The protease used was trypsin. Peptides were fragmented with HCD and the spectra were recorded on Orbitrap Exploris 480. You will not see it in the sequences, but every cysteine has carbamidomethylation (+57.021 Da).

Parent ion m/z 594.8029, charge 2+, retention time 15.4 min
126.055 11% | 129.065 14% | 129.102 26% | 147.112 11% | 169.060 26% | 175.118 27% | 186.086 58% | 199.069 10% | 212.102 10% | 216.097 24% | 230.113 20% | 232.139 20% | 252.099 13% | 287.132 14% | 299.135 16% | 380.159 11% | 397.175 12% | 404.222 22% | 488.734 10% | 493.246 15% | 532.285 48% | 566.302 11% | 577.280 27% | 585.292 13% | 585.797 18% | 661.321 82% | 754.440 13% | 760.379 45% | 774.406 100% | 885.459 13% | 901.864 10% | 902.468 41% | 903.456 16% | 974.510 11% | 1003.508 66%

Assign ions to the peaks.
175.118 (y1 +R) | 232.139 (y2 +G) | 404.222 (y4 +AT) | 532.285 (y5 +Q) | 661.321 (y6 +E) | 774.406 (y7 +L) | 902.468 (y8 +Q) | 1003.508 (y9 +T) | 186.086 (b2 +GQ) | 287.132 (b3 +T) | 493.246 (y9-18^2+) | 169.060 (b2-17) | 397.175 (b4-18) | 585.797 (precursor-18^2+) | 212.102 (int(QT-18)) | 230.113 (int(QT))

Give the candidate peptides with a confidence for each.
  GQTQLEQATGR (confidence 0.99)

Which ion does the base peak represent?
Ion y7 is the peak at m/z 774.406: the last 7 residues (LEQATGR), charge 1+.

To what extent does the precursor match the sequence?
Expected m/z 594.8020; deviation +1.5 ppm.

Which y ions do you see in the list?
y1, y2, y4, y5, y6, y7, y8 and y9.

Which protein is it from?
Small ribosomal subunit protein mS35 mitochondrial conserved domain-containing protein (mrps-35, Q9NEI6), residues 63 to 73.